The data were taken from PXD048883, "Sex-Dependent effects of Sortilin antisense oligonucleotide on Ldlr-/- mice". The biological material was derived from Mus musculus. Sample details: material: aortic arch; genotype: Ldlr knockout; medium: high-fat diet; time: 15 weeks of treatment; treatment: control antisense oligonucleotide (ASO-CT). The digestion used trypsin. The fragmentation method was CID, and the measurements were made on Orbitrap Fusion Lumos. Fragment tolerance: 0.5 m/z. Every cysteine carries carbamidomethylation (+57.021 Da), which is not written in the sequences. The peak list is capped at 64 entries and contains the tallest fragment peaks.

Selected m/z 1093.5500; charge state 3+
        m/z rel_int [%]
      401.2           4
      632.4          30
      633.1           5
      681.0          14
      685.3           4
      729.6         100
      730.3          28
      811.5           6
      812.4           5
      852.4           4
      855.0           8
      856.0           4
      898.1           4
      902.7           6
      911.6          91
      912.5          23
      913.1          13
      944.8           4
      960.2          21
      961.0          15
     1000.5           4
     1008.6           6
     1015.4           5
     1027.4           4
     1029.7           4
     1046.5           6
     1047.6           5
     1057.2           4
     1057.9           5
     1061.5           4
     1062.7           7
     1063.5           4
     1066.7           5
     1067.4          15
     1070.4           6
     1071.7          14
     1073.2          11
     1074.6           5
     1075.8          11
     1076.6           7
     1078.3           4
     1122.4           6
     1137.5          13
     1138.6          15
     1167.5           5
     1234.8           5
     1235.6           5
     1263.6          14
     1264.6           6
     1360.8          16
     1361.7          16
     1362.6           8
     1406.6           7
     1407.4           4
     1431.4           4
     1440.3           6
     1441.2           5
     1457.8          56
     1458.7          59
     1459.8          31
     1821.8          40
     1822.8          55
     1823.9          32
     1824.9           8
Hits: {"GSSVHPPPGHAIPSEEELPPPPEEPVTLPER": 0.90}
Mods: none | Chemical formula: C146H224N38O48 | Intensity explained: 61% | Source protein: Filamin-binding LIM protein 1 (Fblim1, Q71FD7) | Observed mass: 3277.628 Da
Fragment ions:
y3	401.2
y11^2+	632.4
y12^2+	681.0
y13^2+	729.6
y7	811.5
b17^2+	855.0
b18^2+	911.6
b19^2+ or b28^3+	960.2
b20^2+	1008.6
b21^2+	1057.2
y19^2+	1071.7
b12	1137.5
y11	1263.6
y11 iso1	1264.6
y12	1360.8
y12 iso1	1361.7
y13	1457.8
y13 iso1	1458.7
b18	1821.8
b18 iso1	1822.8